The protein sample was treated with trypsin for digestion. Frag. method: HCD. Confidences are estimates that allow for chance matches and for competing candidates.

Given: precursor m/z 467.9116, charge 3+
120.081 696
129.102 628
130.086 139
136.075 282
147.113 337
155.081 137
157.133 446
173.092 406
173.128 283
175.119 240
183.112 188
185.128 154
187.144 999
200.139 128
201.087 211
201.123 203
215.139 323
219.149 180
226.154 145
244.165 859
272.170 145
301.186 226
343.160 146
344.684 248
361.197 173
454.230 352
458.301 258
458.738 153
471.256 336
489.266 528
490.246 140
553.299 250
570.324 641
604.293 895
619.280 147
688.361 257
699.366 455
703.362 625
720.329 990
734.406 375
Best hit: KVENVEVDGSTPK
Probability correct: 0.99
Mods: none; Monoisotopic mass: 1400.7147 Da; Error: -1.2 ppm; Matched intensity: 44%; Cleavages seen: 7 of 12; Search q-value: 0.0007; Precursor neutral mass: 1400.713 Da; Stretches of unproven order: K1-N4, G9-T11
Peak identities: 604.293: y6; 244.165: y2; 570.324: b5; 129.102: y1-H2O; 703.362: y7; 489.266: y5; 699.366: b6; 454.230: b4-NH3; 147.113: y1; 471.256: b4; 553.299: b5-NH3; 343.160: internal VEN; 226.154: y2-H2O; 130.086: y1-NH3